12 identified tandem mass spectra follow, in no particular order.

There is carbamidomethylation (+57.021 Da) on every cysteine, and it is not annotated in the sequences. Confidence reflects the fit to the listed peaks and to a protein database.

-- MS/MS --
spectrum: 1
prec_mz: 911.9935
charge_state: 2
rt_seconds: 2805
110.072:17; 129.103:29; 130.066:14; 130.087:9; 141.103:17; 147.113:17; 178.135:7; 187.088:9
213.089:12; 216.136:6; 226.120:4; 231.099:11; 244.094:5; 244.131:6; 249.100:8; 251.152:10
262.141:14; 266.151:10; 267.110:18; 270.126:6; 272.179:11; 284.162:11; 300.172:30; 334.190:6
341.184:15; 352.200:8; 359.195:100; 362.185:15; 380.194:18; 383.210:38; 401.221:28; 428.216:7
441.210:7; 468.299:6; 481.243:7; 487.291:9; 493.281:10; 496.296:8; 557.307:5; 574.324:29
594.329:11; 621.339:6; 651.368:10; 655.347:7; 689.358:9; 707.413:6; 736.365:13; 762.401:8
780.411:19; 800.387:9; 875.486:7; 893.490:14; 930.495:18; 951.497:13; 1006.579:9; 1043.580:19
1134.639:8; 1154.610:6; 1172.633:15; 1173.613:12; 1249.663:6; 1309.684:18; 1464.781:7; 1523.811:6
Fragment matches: 147.113 y1 +K, 262.141 y2 +D, 359.195 y3 +P, 487.291 y4 +K, 574.324 y5 +S, 689.358 y6 +D, 930.495 y8 +LQ, 1043.580 y9 +L, 1172.633 y10 +E, 1309.684 y11 +H, 655.347 y11++, 1523.811 y13 +TI, 300.172 b2 +LW, 401.221 b3 +T, 651.368 b5 +IH, 780.411 b6 +E, 893.490 b7 +L, 1006.579 b8 +L, 1134.639 b9 +Q, 1249.663 b10 +D, 1464.781 b12 +SK, 129.103 y1-H2O, 130.087 y1-NH3, 244.131 y2-H2O, 341.184 y3-H2O, 800.387 y7-NH3, 1154.610 y10-H2O, 383.210 b3-H2O, 496.296 b4-H2O, 875.486 b7-H2O, 272.179 a2, 213.089 internal PD, 216.136 internal SK, 244.094 internal QD, 249.100 internal HE-H2O, 251.152 internal IH, 267.110 internal HE, 334.190 internal TIH-H2O, 352.200 internal TIH, 362.185 internal IHE-H2O, 380.194 internal IHE, 428.216 internal DSKP, 481.243 internal TIHE, 493.281 internal IHEL, 110.072 imm(H)
Top candidate: LWTIHELLQDSKPDK [0.99]

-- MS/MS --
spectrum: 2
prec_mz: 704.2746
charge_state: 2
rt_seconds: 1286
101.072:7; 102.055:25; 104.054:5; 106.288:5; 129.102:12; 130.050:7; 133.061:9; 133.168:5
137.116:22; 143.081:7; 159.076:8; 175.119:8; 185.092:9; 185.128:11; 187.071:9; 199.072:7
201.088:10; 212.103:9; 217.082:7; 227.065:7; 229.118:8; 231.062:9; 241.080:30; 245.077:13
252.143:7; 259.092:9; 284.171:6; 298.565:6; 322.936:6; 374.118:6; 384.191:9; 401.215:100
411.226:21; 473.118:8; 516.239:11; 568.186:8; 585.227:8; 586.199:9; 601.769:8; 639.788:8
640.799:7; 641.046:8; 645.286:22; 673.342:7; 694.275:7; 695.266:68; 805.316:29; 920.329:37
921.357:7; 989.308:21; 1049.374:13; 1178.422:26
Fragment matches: 175.119 y1 +R, 401.215 y3 +PE, 516.239 y4 +D, 645.286 y5 +E, 805.316 y6 +C, 920.329 y7 +D, 1049.374 y8 +E, 1178.422 y9 +E, 384.191 y3-NH3, 212.103 b2-H2O, 586.199 b5-NH3, 989.308 b8-H2O, 101.072 a1, 695.266 precursor-H2O++, 217.082 internal ED-CO, 227.065 internal ED-H2O, 241.080 internal EE-H2O, 245.077 internal ED, 259.092 internal EE, 374.118 internal EED, 102.055 imm(E)
Top candidate: QTEEDCEDPER [0.99]

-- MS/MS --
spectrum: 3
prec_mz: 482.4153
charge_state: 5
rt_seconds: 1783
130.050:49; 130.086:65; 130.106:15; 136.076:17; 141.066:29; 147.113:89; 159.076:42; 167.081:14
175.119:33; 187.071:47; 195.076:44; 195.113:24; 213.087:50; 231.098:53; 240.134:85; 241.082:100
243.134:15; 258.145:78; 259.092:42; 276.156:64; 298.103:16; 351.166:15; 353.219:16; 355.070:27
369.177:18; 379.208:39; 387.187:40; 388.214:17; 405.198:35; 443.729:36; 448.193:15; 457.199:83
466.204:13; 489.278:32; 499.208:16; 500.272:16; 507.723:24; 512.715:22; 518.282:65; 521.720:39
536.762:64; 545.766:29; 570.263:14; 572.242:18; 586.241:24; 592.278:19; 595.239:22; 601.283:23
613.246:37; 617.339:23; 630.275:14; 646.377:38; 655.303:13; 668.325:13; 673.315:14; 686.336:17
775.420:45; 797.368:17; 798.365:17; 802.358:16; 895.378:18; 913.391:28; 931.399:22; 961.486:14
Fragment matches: 147.113 y1 +K, 276.156 y2 +E, 405.198 y3 +E, 518.282 y4 +L, 646.377 y5 +K, 775.420 y6 +E, 388.214 y6++, 961.486 y8 +GE, 545.766 y9++ +E, 259.092 b2 +EE, 931.399 b8, 466.204 b8++, 130.086 y1-NH3, 258.145 y2-H2O, 387.187 y3-H2O, 500.272 y4-H2O, 379.208 y6-H2O++, 443.729 y7-H2O++, 536.762 y9-H2O++, 601.283 y10-H2O++, 241.082 b2-H2O, 499.208 b4-NH3, 613.246 b5-H2O, 798.365 b7-H2O, 913.391 b8-H2O, 457.199 b8-H2O++, 521.720 b9-H2O++, 586.241 b10-H2O++, 231.098 a2, 159.076 internal EG-CO, 187.071 internal EG, 243.134 internal LE
Top candidate: EEEKDKGDEEEEGEEKLEEK [0.99]

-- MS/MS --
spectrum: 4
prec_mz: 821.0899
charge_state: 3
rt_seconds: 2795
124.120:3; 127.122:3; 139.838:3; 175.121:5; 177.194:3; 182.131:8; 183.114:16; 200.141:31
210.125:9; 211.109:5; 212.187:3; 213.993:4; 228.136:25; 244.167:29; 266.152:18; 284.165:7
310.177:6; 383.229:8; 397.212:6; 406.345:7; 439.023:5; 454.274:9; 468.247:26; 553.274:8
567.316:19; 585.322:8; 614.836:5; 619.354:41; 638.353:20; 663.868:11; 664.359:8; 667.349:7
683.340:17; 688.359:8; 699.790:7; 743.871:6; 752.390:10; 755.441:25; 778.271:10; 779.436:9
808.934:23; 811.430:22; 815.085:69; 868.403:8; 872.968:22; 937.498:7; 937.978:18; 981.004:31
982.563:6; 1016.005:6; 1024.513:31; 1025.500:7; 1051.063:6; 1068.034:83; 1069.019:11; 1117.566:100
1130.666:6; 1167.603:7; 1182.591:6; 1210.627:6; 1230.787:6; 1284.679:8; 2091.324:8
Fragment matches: 175.121 y1 +R, 688.359 y11++, 752.390 y12++ +Q, 808.934 y13++ +L, 872.968 y14++ +Q, 981.004 y16++ +SE, 1024.513 y17++ +S, 1068.034 y18++ +S, 1117.566 y19++ +V, 228.136 b2 +QV, 743.871 y12-NH3++, 1016.005 y17-NH3++, 210.125 b2-H2O, 211.109 b2-NH3, 310.177 b3-NH3, 397.212 b4-NH3, 200.141 a2, 815.085 precursor-H2O+++
Top candidate: QVVSSSEQLQSCQ(deam)AEIIELRR [0.85]

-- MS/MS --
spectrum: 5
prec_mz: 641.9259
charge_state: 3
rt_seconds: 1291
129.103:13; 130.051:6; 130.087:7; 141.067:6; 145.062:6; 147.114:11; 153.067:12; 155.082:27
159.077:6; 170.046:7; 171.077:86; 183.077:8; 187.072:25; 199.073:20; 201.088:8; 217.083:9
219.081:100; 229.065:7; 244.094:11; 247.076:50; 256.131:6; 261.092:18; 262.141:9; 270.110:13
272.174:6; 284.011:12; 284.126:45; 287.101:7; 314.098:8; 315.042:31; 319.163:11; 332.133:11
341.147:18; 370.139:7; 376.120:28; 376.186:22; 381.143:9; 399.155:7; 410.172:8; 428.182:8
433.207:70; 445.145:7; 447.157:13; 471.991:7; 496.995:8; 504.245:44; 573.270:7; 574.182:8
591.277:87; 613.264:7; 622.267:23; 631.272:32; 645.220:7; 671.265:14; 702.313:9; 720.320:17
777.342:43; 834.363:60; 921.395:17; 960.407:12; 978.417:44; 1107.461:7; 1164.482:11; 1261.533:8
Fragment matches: 147.114 y1 +K, 262.141 y2 +D, 319.163 y3 +G, 376.186 y4 +G, 433.207 y5 +G, 504.245 y6 +A, 591.277 y7 +S, 720.320 y8 +E, 777.342 y9 +G, 834.363 y10 +G, 921.395 y11 +S, 978.417 y12 +G, 1107.461 y13 +E, 1164.482 y14 +G, 1261.533 y15 +P, 631.272 y15++, 247.076 b2 +DM, 376.120 b3 +E, 447.157 b4 +A, 129.103 y1-H2O, 130.087 y1-NH3, 573.270 y7-H2O, 702.313 y8-H2O, 960.407 y12-H2O, 622.267 y15-H2O++, 229.065 b2-H2O, 645.220 b6-H2O, 219.081 a2, 141.067 internal AS-H2O, 145.062 internal GS, 155.082 internal PG, 159.077 internal AS, 183.077 internal EA-H2O, 187.072 internal GE, 199.073 internal SE-H2O, 201.088 internal EA, 217.083 internal SE, 244.094 internal GEG, 261.092 internal ME, 284.126 internal EPG, 287.101 internal GGGD, 341.147 internal PGEG, 428.182 internal PGEGS
Top candidate: DMEASEPGEGSGGESAGGGDK [0.99]

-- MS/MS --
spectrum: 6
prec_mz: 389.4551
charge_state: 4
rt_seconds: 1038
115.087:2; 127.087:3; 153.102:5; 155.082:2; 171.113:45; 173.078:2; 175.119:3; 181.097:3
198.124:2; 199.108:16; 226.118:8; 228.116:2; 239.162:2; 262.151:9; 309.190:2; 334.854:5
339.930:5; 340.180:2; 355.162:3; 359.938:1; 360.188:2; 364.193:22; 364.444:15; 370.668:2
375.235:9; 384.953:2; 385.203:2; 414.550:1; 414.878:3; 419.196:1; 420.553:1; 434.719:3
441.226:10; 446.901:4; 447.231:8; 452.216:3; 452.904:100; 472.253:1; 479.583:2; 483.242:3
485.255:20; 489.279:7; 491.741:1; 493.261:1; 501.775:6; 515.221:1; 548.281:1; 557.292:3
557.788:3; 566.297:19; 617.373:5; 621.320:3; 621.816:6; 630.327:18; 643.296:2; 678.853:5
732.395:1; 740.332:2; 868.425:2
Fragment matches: 175.119 y1 +R, 262.151 y2 +S, 375.235 y3 +L, 489.279 y4 +N, 617.373 y5 +K, 309.190 y5++, 732.395 y6 +D, 501.775 y8++ +NR, 334.854 y8+++, 566.297 y9++ +E, 630.327 y10++ +Q, 420.553 y10+++, 678.853 y11++ +P, 452.904 y11+++, 339.930 y11++++, 485.255 y12+++ +P, 364.193 y12++++, 199.108 b2 +TP, 472.253 y4-NH3, 493.261 y8-NH3++, 557.292 y9-H2O++, 557.788 y9-NH3++, 621.320 y10-H2O++, 621.816 y10-NH3++, 181.097 b2-H2O, 171.113 a2, 384.953 precursor-H2O++++, 198.124 internal PQ-CO, 226.118 internal PQ, 355.162 internal PQE, 452.216 internal PPQE, 515.221 internal ENRD, 740.332 internal PQENRD, 340.180 y11++++ isotope, 364.444 y12++++ isotope, 385.203 precursor-H2O++++ isotope
Top candidate: TPPQENRDKNLSR [0.99]

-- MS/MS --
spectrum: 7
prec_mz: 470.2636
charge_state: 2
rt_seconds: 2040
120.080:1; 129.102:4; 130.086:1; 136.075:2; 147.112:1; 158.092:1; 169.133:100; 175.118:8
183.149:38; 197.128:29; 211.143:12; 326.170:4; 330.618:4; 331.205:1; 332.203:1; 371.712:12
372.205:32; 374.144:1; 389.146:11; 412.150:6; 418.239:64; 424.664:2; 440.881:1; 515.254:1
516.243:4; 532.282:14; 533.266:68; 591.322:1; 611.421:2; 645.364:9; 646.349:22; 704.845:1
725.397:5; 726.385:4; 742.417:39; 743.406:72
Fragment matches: 175.118 y1 +R, 331.205 y3 +GV, 418.239 y4 +S, 533.266 y5 +N(deam), 646.349 y6 +L, 743.406 y7 +P, 372.205 y7++, 197.128 b2 +PV, 158.092 y1-NH3, 515.254 y5-H2O, 516.243 y5-NH3, 725.397 y7-H2O, 169.133 a2, 183.149 internal PL-CO, 211.143 internal PL, 326.170 internal PLN(deam)
Top candidate: PVPLN(deam)SGVR [0.99]

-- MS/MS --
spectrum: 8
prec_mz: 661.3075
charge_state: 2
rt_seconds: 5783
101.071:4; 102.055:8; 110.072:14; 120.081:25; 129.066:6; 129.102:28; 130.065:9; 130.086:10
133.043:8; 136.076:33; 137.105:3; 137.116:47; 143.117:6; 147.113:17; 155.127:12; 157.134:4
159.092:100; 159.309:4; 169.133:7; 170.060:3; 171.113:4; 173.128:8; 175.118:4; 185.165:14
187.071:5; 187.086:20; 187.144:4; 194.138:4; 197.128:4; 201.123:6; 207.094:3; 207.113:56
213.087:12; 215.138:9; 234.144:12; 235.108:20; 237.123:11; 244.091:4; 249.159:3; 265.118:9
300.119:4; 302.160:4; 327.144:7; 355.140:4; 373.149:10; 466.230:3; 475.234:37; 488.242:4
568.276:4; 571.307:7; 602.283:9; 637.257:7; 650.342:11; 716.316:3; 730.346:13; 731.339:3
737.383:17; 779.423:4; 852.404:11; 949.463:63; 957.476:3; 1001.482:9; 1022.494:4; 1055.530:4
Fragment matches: 147.113 y1 +K, 234.144 y2 +S, 650.342 y6, 737.383 y7 +S, 852.404 y8 +N(deam), 949.463 y9 +P, 475.234 y9++, 568.276 y10++ +W, 187.071 b2 +EG, 373.149 b3 +W, 129.102 y1-H2O, 130.086 y1-NH3, 466.230 y9-H2O++, 355.140 b3-H2O, 102.055 a1, 213.087 internal PN(deam), 300.119 internal PN(deam)S, 136.076 imm(Y), 159.092 imm(W)
Top candidate: EGWPN(deam)SPYGVSK [0.99]

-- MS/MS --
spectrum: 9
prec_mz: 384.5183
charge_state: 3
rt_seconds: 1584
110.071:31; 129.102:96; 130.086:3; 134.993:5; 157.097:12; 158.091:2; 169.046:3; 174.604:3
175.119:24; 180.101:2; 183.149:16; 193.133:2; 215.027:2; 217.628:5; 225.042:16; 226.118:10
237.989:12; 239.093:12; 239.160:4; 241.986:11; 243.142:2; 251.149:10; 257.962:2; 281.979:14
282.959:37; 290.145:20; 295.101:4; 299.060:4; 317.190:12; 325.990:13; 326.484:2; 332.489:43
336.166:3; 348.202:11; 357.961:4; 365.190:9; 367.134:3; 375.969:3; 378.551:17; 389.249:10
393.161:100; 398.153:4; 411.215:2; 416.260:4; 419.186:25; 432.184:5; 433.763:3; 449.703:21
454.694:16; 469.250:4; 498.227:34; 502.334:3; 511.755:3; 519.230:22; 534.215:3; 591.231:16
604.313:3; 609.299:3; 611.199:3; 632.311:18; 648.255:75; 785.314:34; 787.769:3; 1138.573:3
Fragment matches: 175.119 y1 +R, 290.145 y2 +D, 419.186 y3 +E, 534.215 y4 +D, 591.231 y5 +G, 648.255 y6 +G, 785.314 y7 +H, 393.161 y7++, 449.703 y8++ +L, 498.227 y9++ +P, 332.489 y9+++, 157.097 b2 +GV, 158.091 y1-NH3, 129.102 a2, 251.149 internal LH, 348.202 internal PLH, 365.190 internal LHGG, 367.134 internal HGGD, 110.071 imm(H)
Top candidate: GVPLHGGDEDR [0.99]

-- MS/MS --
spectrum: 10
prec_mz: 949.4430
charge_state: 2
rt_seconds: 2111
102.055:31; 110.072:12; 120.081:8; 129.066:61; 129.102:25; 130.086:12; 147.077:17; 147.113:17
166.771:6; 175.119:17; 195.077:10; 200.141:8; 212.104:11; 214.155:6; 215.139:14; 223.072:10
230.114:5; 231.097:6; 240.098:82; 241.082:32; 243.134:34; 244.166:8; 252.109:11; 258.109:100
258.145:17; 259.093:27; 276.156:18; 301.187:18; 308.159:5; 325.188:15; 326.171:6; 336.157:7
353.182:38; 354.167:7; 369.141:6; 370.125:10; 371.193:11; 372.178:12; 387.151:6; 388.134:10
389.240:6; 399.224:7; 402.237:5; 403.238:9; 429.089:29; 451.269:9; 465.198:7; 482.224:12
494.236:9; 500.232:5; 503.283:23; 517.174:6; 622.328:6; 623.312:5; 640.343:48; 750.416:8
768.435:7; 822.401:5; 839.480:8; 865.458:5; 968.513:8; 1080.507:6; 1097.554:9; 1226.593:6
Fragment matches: 147.113 y1 +K, 276.156 y2 +E, 389.240 y3 +L, 503.283 y4 +N, 640.343 y5 +H, 258.109 b2 +EQ, 371.193 b3 +L, 500.232 b4 +E, 129.102 y1-H2O, 130.086 y1-NH3, 258.145 y2-H2O, 622.328 y5-H2O, 623.312 y5-NH3, 865.458 y7-NH3, 240.098 b2-H2O, 241.082 b2-NH3, 353.182 b3-H2O, 354.167 b3-NH3, 482.224 b4-H2O, 102.055 a1, 230.114 a2, 215.139 internal LE-CO, 231.097 internal EE-CO, 243.134 internal LE, 252.109 internal HN, 259.093 internal EE, 370.125 internal EEE-H2O, 372.178 internal LEE, 388.134 internal EEE, 494.236 internal HNLE, 110.072 imm(H)
Top candidate: EQLEEEEEAK(carb)HNLEK [0.90] or (carb)-EQLEEEEEAKHNLEK [0.05]
The doubt is over which residue is modified.

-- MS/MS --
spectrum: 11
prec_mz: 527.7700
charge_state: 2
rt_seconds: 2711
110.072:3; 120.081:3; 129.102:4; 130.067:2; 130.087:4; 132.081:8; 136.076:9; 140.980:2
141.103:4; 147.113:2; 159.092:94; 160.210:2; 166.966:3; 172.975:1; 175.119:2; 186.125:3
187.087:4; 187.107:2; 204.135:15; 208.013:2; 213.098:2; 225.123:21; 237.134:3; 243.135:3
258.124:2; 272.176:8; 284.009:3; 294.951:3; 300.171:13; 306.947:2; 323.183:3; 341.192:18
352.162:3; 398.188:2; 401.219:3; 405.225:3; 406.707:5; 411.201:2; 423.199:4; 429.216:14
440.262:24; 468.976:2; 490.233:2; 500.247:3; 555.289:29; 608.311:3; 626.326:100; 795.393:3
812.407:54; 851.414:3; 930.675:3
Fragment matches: 147.113 y1 +K, 204.135 y2 +G, 341.192 y3 +H, 440.262 y4 +V, 555.289 y5 +D, 626.326 y6 +A, 812.407 y7 +W, 406.707 y7++, 243.135 b2 +(ac)-SL, 429.216 b3 +W, 500.247 b4 +A, 851.414 b7 +DVH, 129.102 y1-H2O, 130.087 y1-NH3, 186.125 y2-H2O, 187.107 y2-NH3, 323.183 y3-H2O, 608.311 y6-H2O, 398.188 y7-NH3++, 225.123 b2-H2O, 411.201 b3-H2O, 401.219 a3, 237.134 internal VH, 258.124 internal WA, 272.176 internal LW-CO, 300.171 internal LW, 352.162 internal DVH, 423.199 internal ADVH, 110.072 imm(H), 159.092 imm(W)
Top candidate: (ac)-SLWADVHGK [0.99]

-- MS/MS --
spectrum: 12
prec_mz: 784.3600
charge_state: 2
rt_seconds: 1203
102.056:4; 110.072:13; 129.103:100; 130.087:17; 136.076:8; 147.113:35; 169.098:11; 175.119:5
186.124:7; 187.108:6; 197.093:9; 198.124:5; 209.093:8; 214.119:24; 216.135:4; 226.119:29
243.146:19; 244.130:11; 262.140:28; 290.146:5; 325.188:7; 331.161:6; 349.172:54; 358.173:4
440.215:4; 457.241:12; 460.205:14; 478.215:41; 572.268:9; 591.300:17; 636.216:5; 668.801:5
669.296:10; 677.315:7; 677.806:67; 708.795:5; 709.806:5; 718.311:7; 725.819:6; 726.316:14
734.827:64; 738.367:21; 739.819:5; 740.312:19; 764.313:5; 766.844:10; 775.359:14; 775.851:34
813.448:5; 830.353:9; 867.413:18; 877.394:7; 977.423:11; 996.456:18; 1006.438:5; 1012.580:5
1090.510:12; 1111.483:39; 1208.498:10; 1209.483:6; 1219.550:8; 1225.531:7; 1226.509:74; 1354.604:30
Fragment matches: 147.113 y1 +K, 262.140 y2 +N(deam), 349.172 y3 +S, 478.215 y4 +E, 591.300 y5 +I, 738.367 y6 +F, 867.413 y7 +E, 996.456 y8 +E, 1111.483 y9 +D, 1226.509 y10 +D, 1354.604 y11 +K, 677.806 y11++, 734.827 y12++ +N, 214.119 b2 +VN, 457.241 b4 +KD, 572.268 b5 +D, 830.353 b7 +EE, 977.423 b8 +F, 1090.510 b9 +I, 1219.550 b10 +E, 129.103 y1-H2O, 130.087 y1-NH3, 244.130 y2-H2O, 331.161 y3-H2O, 460.205 y4-H2O, 1208.498 y10-H2O, 1209.483 y10-NH3, 668.801 y11-H2O++, 669.296 y11-NH3++, 725.819 y12-H2O++, 726.316 y12-NH3++, 197.093 b2-NH3, 325.188 b3-NH3, 440.215 b4-NH3, 186.124 a2, 775.359 precursor-H2O++, 775.851 precursor-NH3++, 243.146 internal NK, 358.173 internal NKD, 102.056 imm(E)
Top candidate: VNKDDEEFIESN(deam)K [0.99]

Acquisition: Source organism: Homo sapiens. Proteolytic enzyme: trypsin. Fragmentation mode: HCD.